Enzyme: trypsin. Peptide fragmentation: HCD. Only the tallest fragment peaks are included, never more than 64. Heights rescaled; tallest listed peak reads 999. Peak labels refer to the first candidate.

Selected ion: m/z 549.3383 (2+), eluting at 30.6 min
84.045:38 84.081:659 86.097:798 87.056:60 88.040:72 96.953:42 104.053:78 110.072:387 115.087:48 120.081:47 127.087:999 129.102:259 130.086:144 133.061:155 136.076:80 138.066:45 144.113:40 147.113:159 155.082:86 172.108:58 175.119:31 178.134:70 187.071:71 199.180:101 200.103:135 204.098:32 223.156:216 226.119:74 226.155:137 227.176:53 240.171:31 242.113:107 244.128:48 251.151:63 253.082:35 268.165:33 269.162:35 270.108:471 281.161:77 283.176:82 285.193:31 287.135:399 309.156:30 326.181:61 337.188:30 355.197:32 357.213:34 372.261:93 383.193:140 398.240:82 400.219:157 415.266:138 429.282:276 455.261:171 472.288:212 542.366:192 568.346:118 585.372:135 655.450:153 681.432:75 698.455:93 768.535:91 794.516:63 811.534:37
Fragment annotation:
- 86.097: immonium L/I
- 87.056: a1
- 175.119: y1
- 287.135: b3
- 400.219: b4
- 455.261: y4-NH3
- 472.288: y4
- 568.346: y5-NH3
- 585.372: y5
- 681.432: y6-NH3
- 698.455: y6
- 794.516: y7-NH3
- 811.534: y7
Ranked matches: {"[Carbamyl]-AATLLLSPLR": "85%"}
Mods: carbamylation on the N-terminus
Monoisotopic mass: 1096.6604 Da
Precursor error: +1.5 ppm
Observed mass: 1096.662 Da
Order taken from the database: A1-T3, S7-L9